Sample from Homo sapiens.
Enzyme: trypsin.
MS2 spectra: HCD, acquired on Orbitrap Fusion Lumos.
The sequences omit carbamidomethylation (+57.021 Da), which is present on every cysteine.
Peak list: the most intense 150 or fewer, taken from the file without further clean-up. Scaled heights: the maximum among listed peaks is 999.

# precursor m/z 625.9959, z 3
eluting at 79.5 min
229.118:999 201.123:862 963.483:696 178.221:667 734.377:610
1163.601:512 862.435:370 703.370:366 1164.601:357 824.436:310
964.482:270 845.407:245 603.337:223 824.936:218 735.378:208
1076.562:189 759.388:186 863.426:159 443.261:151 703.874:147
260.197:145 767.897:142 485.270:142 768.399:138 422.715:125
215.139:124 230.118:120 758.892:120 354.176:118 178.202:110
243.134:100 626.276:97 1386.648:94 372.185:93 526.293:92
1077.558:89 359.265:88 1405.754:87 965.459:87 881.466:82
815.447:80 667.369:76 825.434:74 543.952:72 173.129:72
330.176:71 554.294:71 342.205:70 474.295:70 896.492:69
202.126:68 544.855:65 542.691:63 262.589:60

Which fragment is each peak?
ion	m/z
y2 +LK	260.197
y3 +V	359.265
y4 +D	474.295
y5 +E	603.337
y6 +M	734.377
y7 +Q	862.435
y8 +T	963.483
y9 +L	1076.562
y10 +S	1163.601
y11 +K[+114.0429]	1405.754
y11(2+)	703.370
y12(2+) +E	767.897
y13(2+) +I	824.436
b2 +VE	229.118
b3 +I	342.205
y7-17	845.407
y7-18(2+)	422.715
y12-18(2+)	758.892
y12-17(2+)	759.388
a2	201.123
internal-LT	215.139
internal-EI	243.134
internal-K[+114.0429]S	330.176
internal-EK[+114.0429]-18	354.176
internal-EK[+114.0429]	372.185
internal-K[+114.0429]SL	443.261
internal-IEK[+114.0429]	485.270
a2+i	202.126
y11(2+)+i	703.874
y6+i	735.378
y12(2+)+i	768.399
y13(2+)+i	824.936
y13(2+)+2i	825.434
y8+i	964.482
y9+i	1077.558
y10+i	1164.601

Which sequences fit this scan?
VEIEK[+114.0429]SLTQMEDVLK
How sure: secure, 99%
Lower-ranked matches: -

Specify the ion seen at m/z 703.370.
That peak, m/z 703.370, is y11(2+): the last 11 residues (KSLTQMEDVLK), charge 2+.

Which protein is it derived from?
Protein Mis18-alpha (MIS18A, Q9NYP9), residues 199 to 213.

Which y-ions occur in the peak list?
y2, y3, y4, y5, y6, y7, y8, y9, y10, y11, y12 and y13.

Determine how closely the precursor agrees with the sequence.
Since the calculated m/z is 625.9959, the error works out to 0.0 ppm.